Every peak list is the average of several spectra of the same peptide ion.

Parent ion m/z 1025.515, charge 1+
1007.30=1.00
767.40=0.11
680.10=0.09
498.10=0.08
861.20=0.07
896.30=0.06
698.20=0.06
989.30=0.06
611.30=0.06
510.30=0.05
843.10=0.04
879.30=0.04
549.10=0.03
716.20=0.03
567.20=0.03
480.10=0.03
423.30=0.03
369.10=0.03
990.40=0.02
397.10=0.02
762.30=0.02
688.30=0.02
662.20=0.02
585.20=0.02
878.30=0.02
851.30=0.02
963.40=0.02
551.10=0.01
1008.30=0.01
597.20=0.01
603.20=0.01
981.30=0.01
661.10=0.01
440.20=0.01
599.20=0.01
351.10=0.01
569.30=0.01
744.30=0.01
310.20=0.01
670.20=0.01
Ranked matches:
  EEGVTSLYK (prob. 99%)
Formula: C45H72N10O17; Theoretical neutral mass: 1024.5077 Da; Share of listed intensity explained: 59%; Backbone bonds with an ion: 3 of 8; Protein match: Mitochondrial carnitine/acylcarnitine carrier protein (Slc25a20, P97521); Order taken from the database: G3-V4, S6-K9
What each peak is: 498.10 = b(5)-H2O, 510.30 = y(4), 611.30 = y(5), 767.40 = y(7), 1007.30 = p-H2O

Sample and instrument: The sample originates from Rattus norvegicus. Precursor fragmentation: CID. Fragment m/z values are accurate only to about 0.5.